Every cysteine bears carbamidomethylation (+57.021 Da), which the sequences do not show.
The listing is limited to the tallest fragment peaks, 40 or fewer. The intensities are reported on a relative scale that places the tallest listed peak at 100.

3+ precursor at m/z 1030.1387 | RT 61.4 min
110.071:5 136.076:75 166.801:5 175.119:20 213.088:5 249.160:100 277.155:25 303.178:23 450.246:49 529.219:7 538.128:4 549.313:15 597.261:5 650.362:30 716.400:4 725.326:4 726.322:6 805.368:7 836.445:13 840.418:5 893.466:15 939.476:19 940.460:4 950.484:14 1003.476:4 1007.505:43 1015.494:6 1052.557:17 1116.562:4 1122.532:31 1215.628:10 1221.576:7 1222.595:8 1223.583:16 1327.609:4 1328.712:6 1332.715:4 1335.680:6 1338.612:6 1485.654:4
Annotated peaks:
mz,ion
249.160,a2
136.076,Y immonium
450.246,y3
1007.505,y9
1122.532,y10
650.362,y5
277.155,b2
303.178,y2
175.119,y1
1223.583,y11
893.466,y7
549.313,y4
950.484,y8
836.445,y6
1215.628,b10
805.368,b6
529.219,internal-PDCR
1015.494,b8
1328.712,b11
1338.612,y12
213.088,internal-PD
1116.562,b9
538.128,internal-CDM[Oxidation]D
1485.654,y13
Best match: YLPDCRPLTVLCDM[Oxidation]DTDGGGWTVFQR [99%]
Monoisotopic mass: 3087.3889 Da
Mass error: +1.7 ppm
Share of listed intensity explained: 83%
Observed mass: 3087.394 Da

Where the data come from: Sample from Homo sapiens. Fragmentation type: HCD.